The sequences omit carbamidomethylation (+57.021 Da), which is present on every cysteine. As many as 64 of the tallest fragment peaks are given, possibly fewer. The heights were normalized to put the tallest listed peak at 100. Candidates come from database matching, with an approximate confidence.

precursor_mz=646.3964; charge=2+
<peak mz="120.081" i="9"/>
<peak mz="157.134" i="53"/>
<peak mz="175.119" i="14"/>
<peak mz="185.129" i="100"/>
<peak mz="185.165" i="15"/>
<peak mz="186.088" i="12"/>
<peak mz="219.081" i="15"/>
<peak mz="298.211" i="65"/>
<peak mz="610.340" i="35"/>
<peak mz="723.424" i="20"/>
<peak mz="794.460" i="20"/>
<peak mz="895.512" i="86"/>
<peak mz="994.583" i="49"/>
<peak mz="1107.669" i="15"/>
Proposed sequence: AILVTAIHNARL
Certainty: 99%
Theoretical neutral mass: 1290.7772 Da | Error: +0.8 ppm | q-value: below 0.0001
Identified fragments: 610.340 -> y5, 723.424 -> y6, 794.460 -> y7, 895.512 -> y8, 994.583 -> y9, 1107.669 -> y10, 185.129 -> b2, 298.211 -> b3, 157.134 -> a2, 186.088 -> NA internal

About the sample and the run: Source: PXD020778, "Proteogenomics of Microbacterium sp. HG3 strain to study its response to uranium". The sample was obtained from Microbacterium sp. Sample conditions: strain: HG3. Enzyme: trypsin. Acquired on Q Exactive HF.